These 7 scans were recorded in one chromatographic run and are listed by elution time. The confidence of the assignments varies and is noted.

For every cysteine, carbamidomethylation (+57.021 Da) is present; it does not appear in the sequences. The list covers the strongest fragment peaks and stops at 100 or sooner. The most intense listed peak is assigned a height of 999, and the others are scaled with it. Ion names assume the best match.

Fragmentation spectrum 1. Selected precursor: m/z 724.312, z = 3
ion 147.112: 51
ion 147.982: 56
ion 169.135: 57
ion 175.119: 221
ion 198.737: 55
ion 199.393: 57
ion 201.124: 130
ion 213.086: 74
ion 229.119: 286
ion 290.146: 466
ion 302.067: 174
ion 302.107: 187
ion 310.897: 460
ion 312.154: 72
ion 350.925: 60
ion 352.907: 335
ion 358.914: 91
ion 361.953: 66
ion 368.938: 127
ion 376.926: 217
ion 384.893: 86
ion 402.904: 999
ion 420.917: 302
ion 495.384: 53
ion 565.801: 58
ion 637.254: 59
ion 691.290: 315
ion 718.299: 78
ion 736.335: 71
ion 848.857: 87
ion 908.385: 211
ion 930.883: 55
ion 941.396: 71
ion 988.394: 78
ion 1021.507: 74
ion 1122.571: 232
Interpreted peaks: 169.135: a2 | 175.119: y1 | 290.146: y2 | 312.154: b3 | 637.254: y5 | 691.290: y19^3+ | 718.299: b14^2+ | 736.335: y6 | 848.857: y16^2+ | 908.385: y8 | 941.396: b9
Likeliest peptide: VPDYGHSQGQGHGDVTMDDR
How sure: very likely, 90%
Alternatives: nothing close
PTMs: none
Intensity explained: 28%
Cleavages seen: 9 of 19

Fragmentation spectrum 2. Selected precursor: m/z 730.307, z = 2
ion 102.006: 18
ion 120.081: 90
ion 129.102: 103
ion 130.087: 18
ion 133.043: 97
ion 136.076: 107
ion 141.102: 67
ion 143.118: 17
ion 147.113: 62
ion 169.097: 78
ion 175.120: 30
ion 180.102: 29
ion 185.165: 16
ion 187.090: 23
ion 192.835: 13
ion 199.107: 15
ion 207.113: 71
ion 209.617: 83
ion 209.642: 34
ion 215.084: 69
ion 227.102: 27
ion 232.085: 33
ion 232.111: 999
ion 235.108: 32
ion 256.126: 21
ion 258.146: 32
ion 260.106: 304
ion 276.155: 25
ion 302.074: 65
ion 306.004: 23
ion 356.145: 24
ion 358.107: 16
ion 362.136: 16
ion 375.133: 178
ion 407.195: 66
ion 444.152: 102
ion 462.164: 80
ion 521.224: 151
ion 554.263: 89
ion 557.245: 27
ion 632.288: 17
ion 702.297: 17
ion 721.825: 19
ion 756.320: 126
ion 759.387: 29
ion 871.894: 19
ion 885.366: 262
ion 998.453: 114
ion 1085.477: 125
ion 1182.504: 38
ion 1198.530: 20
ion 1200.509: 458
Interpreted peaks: 120.081: immonium F | 129.102: y1-H2O | 130.087: y1-NH3 | 133.043: a1 | 147.113: y1 | 232.111: a2 | 258.146: y2-H2O | 260.106: b2 | 276.155: y2 | 375.133: b3 | 407.195: y3 | 444.152: b4-H2O | 462.164: b4 | 554.263: y4 | 756.320: y6 | 885.366: y7 | 998.453: y8 | 1085.477: y9 | 1182.504: y10-H2O | 1200.509: y10
Likeliest peptide: CVDSIESDFMEK
How sure: near certain, 99%
Alternatives: nothing close
PTMs: only the fixed ones
Intensity explained: 73%
Cleavages seen: 9 of 11

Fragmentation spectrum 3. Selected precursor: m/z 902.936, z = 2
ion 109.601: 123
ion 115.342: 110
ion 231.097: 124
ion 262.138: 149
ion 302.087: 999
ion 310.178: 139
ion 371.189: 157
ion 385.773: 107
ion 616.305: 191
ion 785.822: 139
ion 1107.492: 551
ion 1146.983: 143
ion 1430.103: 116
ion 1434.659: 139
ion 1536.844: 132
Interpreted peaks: 371.189: b4 | 616.305: y5 | 1107.492: y10 | 1434.659: y13
Likeliest peptide: LDAALDVGGVYDPQSER
How sure: toss-up, 60%
Alternatives: nothing close

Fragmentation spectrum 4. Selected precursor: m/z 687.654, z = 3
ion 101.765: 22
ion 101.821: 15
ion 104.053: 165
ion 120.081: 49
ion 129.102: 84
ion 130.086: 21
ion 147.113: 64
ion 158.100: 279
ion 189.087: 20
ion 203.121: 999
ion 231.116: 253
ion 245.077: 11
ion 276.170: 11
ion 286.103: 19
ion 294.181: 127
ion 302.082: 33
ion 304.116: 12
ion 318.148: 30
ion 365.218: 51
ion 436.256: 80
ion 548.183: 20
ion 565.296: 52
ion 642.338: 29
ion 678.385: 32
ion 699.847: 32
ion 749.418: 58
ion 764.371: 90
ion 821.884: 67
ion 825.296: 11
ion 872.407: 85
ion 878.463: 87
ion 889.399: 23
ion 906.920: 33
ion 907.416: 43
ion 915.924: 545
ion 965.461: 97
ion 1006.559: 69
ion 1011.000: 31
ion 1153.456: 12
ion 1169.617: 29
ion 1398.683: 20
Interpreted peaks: 104.053: immonium M | 120.081: immonium F | 129.102: y1-H2O | 130.086: y1-NH3 | 147.113: y1 | 189.087: internal-ST | 203.121: a2 | 231.116: b2 | 245.077: internal-DE | 276.170: y2-H2O | 286.103: internal-STD-H2O | 294.181: y2 | 304.116: internal-STD | 318.148: b3 | 365.218: y3 | 436.256: y4 | 565.296: y5 | 642.338: y11^2+ | 678.385: y6 | 699.847: y12^2+ | 749.418: y7 | 764.371: y13^2+ | 821.884: y14^2+ | 872.407: y15^2+ | 878.463: y8 | 906.920: y16-H2O^2+ | 907.416: y16-NH3^2+ | 915.924: y16^2+ | 965.461: y17^2+ | 1006.559: y9 | 1169.617: y10 | 1398.683: y12
Likeliest peptide: MVSTDEDNYKEAIEAAFK
How sure: near certain, 99%
Alternatives: nothing close
PTMs: none
Intensity explained: 88%
Cleavages seen: 17 of 17

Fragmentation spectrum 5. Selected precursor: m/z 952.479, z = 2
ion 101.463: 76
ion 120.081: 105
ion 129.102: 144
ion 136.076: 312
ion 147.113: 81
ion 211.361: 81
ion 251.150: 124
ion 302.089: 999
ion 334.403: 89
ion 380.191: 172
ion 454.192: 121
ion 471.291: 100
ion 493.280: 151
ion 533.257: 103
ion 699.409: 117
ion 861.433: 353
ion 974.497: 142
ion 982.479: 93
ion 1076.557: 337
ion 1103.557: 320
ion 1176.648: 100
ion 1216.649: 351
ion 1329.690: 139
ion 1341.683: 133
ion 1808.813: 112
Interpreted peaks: 129.102: a2 | 147.113: y1 | 533.257: y4 | 861.433: y7 | 1103.557: y9 | 1216.649: y10
Likeliest peptide: GVSDSELLELSQLEEQK
How sure: very likely, 90%
Alternatives: nothing close
PTMs: none
Intensity explained: 28%
Cleavages seen: 5 of 16

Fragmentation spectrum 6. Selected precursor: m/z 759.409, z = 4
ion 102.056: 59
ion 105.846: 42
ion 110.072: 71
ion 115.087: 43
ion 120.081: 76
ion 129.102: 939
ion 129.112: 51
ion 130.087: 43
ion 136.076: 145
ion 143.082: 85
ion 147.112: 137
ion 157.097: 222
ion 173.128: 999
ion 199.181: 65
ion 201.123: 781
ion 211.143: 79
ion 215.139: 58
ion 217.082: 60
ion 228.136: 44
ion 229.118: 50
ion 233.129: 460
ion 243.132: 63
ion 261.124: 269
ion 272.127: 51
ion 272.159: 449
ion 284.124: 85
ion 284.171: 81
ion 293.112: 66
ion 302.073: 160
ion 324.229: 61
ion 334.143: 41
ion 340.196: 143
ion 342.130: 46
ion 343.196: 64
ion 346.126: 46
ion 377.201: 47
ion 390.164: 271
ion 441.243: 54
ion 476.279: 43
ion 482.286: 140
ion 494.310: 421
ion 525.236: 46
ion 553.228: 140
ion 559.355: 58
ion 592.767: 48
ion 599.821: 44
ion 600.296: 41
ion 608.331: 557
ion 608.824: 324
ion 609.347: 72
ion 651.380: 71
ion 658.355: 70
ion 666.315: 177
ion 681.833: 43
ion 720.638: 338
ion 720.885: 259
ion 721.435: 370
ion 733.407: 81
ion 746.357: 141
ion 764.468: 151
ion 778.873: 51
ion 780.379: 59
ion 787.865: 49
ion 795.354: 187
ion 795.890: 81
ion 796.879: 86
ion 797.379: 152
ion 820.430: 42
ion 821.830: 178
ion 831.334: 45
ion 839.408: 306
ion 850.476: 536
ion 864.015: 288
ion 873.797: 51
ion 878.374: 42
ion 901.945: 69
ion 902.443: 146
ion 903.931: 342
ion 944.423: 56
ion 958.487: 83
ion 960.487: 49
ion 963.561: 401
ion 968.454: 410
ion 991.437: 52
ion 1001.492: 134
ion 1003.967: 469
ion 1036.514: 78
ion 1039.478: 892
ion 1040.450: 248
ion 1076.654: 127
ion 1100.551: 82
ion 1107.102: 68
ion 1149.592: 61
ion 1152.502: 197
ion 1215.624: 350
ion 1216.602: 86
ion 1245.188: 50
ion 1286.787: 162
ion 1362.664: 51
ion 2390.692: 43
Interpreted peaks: 102.056: immonium E | 110.072: immonium H | 129.102: a2 | 130.087: y1-NH3 | 136.076: immonium Y | 147.112: y1 | 157.097: b2 | 284.171: y2 | 324.229: internal-PLL | 340.196: internal-PNK | 390.164: internal-PYE | 441.243: internal-PNKT | 482.286: y8^2+ | 494.310: y4 | 553.228: internal-PYEY | 651.380: internal-PNKTPL | 666.315: internal-PYEYL | 721.435: y6 | 795.354: internal-PYEYLE | 850.476: y7 | 864.015: y15^2+ | 963.561: y8 | 1076.654: y9 | 1107.102: y19^2+ | 1245.188: y21^2+ | 1286.787: y11
Likeliest peptide: GVPYEYLEEDLPNKTPLLLELNPLHK
How sure: very likely, 90%
Alternatives: nothing close
PTMs: none
Intensity explained: 32%
Cleavages seen: 12 of 25

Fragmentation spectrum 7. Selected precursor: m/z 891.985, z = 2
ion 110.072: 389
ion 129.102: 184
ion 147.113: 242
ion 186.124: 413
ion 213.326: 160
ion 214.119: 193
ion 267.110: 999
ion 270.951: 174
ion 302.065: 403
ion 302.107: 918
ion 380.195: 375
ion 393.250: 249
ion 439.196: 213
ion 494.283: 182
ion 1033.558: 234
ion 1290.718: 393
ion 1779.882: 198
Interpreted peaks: 110.072: immonium H | 129.102: y1-H2O | 147.113: y1 | 267.110: b2 | 380.195: b3 | 393.250: y3 | 1033.558: b9
Likeliest peptide: HEIIEQVLAIEDVFK
How sure: very likely, 90%
Alternatives: nothing close
PTMs: none
Intensity explained: 45%
Cleavages seen: 5 of 14

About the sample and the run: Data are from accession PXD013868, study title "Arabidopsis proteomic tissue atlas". In terms of species, the sample is from Arabidopsis thaliana. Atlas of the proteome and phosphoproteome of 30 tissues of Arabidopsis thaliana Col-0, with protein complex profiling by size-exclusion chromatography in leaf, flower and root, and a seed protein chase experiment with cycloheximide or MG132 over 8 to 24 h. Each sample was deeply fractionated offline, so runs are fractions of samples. The sample: strain: Columbia-0; genotype: wild type. Digestion was done with trypsin. MS2 spectra: HCD, acquired on Q Exactive HF.